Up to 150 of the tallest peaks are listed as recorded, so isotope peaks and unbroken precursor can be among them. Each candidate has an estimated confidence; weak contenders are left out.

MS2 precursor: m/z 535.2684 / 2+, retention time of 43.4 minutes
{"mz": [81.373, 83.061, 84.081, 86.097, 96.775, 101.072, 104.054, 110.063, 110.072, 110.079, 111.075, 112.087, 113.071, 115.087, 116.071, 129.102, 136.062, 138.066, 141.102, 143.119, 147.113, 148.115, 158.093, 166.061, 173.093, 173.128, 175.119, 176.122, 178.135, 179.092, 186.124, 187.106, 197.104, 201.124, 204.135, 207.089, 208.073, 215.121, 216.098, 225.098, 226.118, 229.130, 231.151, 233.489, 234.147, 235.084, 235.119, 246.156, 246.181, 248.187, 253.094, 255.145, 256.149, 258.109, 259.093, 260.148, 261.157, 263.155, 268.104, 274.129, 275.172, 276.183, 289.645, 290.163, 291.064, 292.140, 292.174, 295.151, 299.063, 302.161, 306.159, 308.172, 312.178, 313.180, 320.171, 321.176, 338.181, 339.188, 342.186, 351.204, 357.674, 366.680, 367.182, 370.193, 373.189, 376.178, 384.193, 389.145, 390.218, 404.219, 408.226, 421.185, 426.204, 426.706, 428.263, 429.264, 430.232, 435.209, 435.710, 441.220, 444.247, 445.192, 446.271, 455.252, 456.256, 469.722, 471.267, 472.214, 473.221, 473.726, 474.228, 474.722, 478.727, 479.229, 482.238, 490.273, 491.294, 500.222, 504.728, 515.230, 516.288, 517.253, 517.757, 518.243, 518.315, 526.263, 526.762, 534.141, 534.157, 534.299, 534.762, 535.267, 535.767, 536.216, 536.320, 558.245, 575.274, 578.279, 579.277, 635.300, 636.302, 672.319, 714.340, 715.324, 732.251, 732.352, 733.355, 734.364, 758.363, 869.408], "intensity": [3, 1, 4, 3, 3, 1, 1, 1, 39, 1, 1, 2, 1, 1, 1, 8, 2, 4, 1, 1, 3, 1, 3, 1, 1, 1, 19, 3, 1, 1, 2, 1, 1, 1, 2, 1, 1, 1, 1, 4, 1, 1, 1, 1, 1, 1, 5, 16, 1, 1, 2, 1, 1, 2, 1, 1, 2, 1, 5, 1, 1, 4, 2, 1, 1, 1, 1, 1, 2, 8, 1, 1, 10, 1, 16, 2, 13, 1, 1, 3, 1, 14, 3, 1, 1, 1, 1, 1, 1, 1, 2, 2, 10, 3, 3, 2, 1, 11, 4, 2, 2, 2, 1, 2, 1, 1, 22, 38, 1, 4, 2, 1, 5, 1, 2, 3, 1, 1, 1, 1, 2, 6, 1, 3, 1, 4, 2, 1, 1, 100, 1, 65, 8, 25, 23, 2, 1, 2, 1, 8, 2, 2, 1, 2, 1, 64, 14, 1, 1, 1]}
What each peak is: 175.12 is y1 | 312.18 is y2 | 441.22 is y3 | 578.28 is y4 | 289.65 is y4^2+ | 635.30 is y5 | 732.35 is y6 | 366.68 is y6^2+ | 869.41 is y7 | 435.21 is y7^2+ | 478.73 is y8^2+ | 201.12 is b2 | 338.18 is b3 | 758.36 is b7 | 158.09 is y1-NH3 | 295.15 is y2-NH3 | 714.34 is y6-H2O | 715.32 is y6-NH3 | 357.67 is y6-H2O^2+ | 426.20 is y7-H2O^2+ | 469.72 is y8-H2O^2+ | 320.17 is b3-H2O | 306.16 is b6-H2O^2+ | 173.13 is a2 | 526.26 is prec-H2O^2+ | 535.27 is prec^2+ | 197.10 is internal SH-CO | 207.09 is internal SH-H2O | 225.10 is internal SH | 235.12 is internal HP | 292.14 is internal HPG | 421.19 is internal PGHE | 558.25 is internal PGHEH | 86.10 is imm L/I | 110.07 is imm H | 112.09 is imm R-NH3 | 111.08 is imm H isotope | 176.12 is y1 isotope | 313.18 is y2 isotope | 321.18 is b3-H2O isotope | 339.19 is b3 isotope | 367.18 is y6^2+ isotope | 426.71 is y7-H2O^2+ isotope | 435.71 is y7^2+ isotope | 479.23 is y8^2+ isotope | 526.76 is prec-H2O^2+ isotope | 535.77 is prec^2+ isotope | 579.28 is y4 isotope | 636.30 is y5 isotope | 733.36 is y6 isotope | 734.36 is y6 2nd isotope
Interpretation: LSHPGHEHR, 0.99
Chemical formula: C45H68N18O13
Calculated monoisotopic mass: 1068.5213 Da
Precursor mass error: +0.9 ppm
Explained intensity: 50%
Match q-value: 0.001

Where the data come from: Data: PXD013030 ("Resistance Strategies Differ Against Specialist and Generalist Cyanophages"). Conditions of this sample: organism: Synechococcus; treatment: cyanophage infection. Proteins were digested with trypsin. Spectra from Q Exactive, fragmentation method HCD.